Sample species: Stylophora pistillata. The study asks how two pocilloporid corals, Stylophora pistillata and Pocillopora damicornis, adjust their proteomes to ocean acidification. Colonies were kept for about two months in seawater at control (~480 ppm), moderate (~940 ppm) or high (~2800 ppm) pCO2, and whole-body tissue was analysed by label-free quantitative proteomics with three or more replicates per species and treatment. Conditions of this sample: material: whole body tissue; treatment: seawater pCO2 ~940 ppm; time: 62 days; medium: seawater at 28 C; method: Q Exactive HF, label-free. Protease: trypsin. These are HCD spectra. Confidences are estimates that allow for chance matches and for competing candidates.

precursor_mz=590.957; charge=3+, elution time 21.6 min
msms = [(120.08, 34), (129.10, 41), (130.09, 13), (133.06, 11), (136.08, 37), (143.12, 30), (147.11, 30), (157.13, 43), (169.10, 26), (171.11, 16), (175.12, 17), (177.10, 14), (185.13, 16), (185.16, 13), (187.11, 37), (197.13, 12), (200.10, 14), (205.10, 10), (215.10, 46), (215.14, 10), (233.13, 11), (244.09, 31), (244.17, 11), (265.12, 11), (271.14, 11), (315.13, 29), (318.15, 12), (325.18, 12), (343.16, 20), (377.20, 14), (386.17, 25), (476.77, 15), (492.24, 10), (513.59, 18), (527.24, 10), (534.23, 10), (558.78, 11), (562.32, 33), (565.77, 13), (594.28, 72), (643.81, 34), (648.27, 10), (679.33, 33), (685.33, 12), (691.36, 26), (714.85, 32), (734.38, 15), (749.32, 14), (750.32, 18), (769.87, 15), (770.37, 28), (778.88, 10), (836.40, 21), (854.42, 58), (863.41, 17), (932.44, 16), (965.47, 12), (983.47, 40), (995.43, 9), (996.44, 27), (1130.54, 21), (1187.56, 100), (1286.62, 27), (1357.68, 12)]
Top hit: VDQAAVGFEYEGKTEK
Certainty: 99%
Mods: none
Chemical formula: C78H119N19O28
Intensity explained: 69%
Cleavages seen: 13 of 15
Source protein: Src substrate protein p85 (CTTN1, A0A2B4SRY8)
Measured neutral mass: 1769.849 Da
Ion assignments: F immonium = 120.08, y1-H2O = 129.10, y1-NH3 = 130.09, Y immonium = 136.08, internal AV-CO = 143.12, y1 = 147.11, internal AV = 171.11, internal GF-CO = 177.10, a2 = 187.11, internal QA = 200.10, internal GF = 205.10, b2 = 215.10, internal DQ = 244.09, internal QAA = 271.14, internal DQA = 315.13, b3 = 343.16, y3 = 377.20, internal DQAA = 386.17, y8++ = 492.24, y5 = 562.32, y9++ = 565.77, y10++ = 594.28, y11++ = 643.81, y12++ = 679.33, y6 = 691.36, y13++ = 714.85, y14-H2O++ = 769.87, y14++ = 778.88, y15++ = 836.40, y7 = 854.42, y8-H2O = 965.47, y8 = 983.47, y9 = 1130.54, y10 = 1187.56, y11 = 1286.62